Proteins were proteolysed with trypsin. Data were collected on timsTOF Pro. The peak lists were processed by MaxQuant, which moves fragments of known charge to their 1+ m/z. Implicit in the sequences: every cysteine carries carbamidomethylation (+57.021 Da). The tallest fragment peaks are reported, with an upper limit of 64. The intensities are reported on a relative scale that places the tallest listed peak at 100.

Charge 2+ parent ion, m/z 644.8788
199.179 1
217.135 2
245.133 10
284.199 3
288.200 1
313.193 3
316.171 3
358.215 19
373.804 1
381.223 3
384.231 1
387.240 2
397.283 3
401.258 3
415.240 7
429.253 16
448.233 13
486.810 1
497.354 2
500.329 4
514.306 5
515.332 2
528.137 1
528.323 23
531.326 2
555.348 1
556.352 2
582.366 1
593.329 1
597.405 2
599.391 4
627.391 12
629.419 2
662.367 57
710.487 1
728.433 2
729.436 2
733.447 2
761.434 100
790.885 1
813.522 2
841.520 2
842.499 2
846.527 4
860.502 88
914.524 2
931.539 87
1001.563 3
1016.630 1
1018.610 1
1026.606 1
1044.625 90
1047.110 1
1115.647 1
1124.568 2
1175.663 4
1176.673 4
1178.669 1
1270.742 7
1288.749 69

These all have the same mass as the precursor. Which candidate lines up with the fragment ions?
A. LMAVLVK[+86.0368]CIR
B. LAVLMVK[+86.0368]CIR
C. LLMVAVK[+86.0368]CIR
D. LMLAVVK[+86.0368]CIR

D
Matched b and y fragment ions: 14 for A, 12 for B, 12 for C and 16 for D.

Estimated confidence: probable, 90%
Assigned peaks:
- 217.135: a2
- 245.133: b2
- 284.199: int LAV
- 288.200: y2
- 316.171: int MLA
- 358.215: b3
- 381.223: y5++
- 401.258: a4
- 415.240: int MLAV
- 429.253: b4
- 448.233: y3
- 500.329: a5
- 514.306: y8-NH3++
- 528.323: b5
- 599.391: a6
- 627.391: b6
- 662.367: y4
- 761.434: y5
- 813.522: a7
- 841.520: b7
- 860.502: y6
- 931.539: y7
- 1001.563: b8
- 1044.625: y8
- 1175.663: y9
- 1176.673: y9 iso1
- 1288.749: p